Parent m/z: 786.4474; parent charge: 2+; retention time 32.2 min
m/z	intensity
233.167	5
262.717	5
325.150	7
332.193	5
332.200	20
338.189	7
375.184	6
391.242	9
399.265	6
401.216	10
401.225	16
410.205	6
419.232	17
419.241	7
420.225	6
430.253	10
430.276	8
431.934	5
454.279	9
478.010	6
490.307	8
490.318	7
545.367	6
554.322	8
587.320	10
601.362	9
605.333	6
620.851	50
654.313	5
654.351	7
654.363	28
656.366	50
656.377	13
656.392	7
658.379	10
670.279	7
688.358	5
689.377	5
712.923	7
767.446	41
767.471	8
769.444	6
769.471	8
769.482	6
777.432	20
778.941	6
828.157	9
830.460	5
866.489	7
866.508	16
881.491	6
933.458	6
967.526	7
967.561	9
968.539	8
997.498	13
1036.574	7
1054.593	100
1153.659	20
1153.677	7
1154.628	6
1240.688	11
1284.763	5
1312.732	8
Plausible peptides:
1. FLASVSTVLTSKYR: 50%
2. FIASVSTVLTSKYR: 50%
Neutral mass: 1570.880 Da
Peak assignments, taking the likeliest candidate:
233.17 → a2
332.20 → b3
401.22 → b4-H2O
419.23 → b4
587.32 → b6-H2O
605.33 → b6
620.85 → y11++
654.36 → y5
656.37 → y12++
688.36 → b7-H2O
767.45 → y6
777.43 → p-H2O++
866.51 → y7
967.56 → y8
1036.57 → y9-H2O
1054.59 → y9
1153.66 → y10
1240.69 → y11

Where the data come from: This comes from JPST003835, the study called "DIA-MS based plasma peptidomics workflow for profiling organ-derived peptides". The sample originates from Mus musculus. Sample conditions: material: liver; extract: endogenous peptide extract. There was no protease digestion in this experiment. Instrument = timsTOF HT.